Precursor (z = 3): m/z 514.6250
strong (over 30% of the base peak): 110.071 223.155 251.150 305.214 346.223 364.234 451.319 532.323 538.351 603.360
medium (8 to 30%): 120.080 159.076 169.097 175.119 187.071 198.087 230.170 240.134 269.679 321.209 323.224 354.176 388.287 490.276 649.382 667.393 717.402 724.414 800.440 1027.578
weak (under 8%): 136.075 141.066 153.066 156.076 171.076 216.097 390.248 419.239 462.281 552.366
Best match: HLIPAANTGESK(tmtpro) [confident]
Mods: a TMTpro tag on K12 | Formula: C61[13C]7H113N17[15N]2O21 | Calculated mass: 1540.8534 Da | Matched intensity: 84% | Cleavages seen: 9 of 11 | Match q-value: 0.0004 | From protein: 14-3-3 protein epsilon (Ywhae, P62259) | Location: 107-118 | Taxon: Mus musculus
Annotation:
538.351: y2
346.223: b3-H2O
364.234: b3
451.319: y1
251.150: b2
532.323: b5
110.071: imm(H)
603.360: b6
223.155: a2
305.214: intact tag
724.414: y4
667.393: y3
800.440: b8-H2O
159.076: TG internal
198.087: NT-H2O internal
717.402: b7
354.176: PAAN internal
649.382: y3-H2O
240.134: PAA internal
269.679: y2²⁺
169.097: PA internal
187.071: GE internal
141.066: TG-H2O internal
216.097: NT internal

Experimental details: The biological material was derived from Mus musculus. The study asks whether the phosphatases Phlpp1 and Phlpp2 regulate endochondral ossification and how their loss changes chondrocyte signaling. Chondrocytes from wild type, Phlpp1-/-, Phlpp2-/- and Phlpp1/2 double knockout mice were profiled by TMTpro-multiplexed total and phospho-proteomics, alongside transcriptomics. The sample: material: chondrocytes; extract: total protein (unenriched); fraction: 10. The protein sample was treated with trypsin for digestion. The instrument was Orbitrap Fusion Lumos.